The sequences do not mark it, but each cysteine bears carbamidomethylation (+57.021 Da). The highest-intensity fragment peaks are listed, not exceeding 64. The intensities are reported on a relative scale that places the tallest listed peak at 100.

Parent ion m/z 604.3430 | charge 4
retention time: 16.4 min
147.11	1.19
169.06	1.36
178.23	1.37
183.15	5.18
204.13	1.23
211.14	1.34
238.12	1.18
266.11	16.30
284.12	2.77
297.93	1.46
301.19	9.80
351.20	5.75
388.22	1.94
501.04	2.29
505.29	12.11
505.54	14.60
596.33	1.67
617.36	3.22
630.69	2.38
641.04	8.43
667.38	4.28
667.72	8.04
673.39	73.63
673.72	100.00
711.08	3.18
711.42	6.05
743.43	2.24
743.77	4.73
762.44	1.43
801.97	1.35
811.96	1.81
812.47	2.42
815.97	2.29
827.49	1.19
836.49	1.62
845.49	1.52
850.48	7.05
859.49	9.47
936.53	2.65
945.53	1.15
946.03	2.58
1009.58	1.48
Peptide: EGPLPAARPAGATLERPKTLSPGK
Match confidence: confident, 99%
Chemical formula: C106H180N32O32
Calculated monoisotopic mass: 2413.3441 Da
Error: -0.5 ppm
Bond coverage: 12 of 23
Species: Homo sapiens
Peaks accounted for: 147.11 y(1), 204.13 y(2), 301.19 y(3), 388.22 y(4), 827.49 y(8), 811.96 y(16)^2, 617.36 y(18)^3, 641.04 y(19)^3, 1009.58 y(20)^2, 673.39 y(20)^3, 711.08 y(21)^3, 743.43 y(22)^3, 762.44 y(23)^3, 284.12 b(3), 169.06 b(2)-18, 266.11 b(3)-18, 673.72 y(20)^3 13C, 711.42 y(21)^3 13C, 743.77 y(22)^3 13C, 812.47 y(16)^2 13C

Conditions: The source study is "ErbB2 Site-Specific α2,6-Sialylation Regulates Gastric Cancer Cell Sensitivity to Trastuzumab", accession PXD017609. The sample was taken from Homo sapiens. Sample details: material: ErbB2 immunoprecipitate, gel band. The digesting enzyme was trypsin. The measurements used Orbitrap Fusion as the mass spectrometer and HCD for fragmentation.